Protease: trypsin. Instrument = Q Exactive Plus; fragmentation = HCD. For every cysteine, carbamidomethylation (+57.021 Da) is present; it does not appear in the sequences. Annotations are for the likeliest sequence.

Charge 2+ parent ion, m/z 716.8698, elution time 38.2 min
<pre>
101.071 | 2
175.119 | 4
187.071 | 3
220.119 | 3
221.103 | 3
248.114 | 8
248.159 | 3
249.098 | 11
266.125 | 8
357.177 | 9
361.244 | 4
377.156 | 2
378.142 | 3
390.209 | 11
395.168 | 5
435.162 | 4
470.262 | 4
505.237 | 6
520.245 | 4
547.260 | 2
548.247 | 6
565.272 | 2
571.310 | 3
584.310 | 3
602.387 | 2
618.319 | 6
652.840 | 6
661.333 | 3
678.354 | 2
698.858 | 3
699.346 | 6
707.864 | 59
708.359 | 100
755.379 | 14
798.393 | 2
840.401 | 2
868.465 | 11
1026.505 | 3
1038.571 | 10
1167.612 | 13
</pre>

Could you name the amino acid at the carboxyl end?
Arginine (R).

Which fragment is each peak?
{"y(1) +R": 175.119, "y(3) +QS": 390.209, "y(4) +D": 505.237, "y(5) +I": 618.319, "y(6) +H": 755.379, "y(7) +L": 868.465, "y(9) +GI": 1038.571, "y(10) +E": 1167.612, "y(10)++": 584.310, "y(11)++ +H": 652.840, "b(2) +QH": 266.125, "b(3) +E": 395.168, "b(5) +GI": 565.272, "b(6) +L": 678.354, "b(2)-H2O": 248.114, "b(2)-NH3": 249.098, "b(3)-H2O": 377.156, "b(3)-NH3": 378.142, "b(4)-NH3": 435.162, "b(5)-H2O": 547.260, "b(5)-NH3": 548.247, "b(6)-NH3": 661.333, "b(7)-NH3": 798.393, "b(9)-NH3": 1026.505, "a(1)": 101.071, "precursor-H2O++": 707.864, "precursor-NH3++": 708.359, "int. EG": 187.071, "int. IDQ": 357.177}

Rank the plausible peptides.
QHEGILHIDQSR (prob. 99%)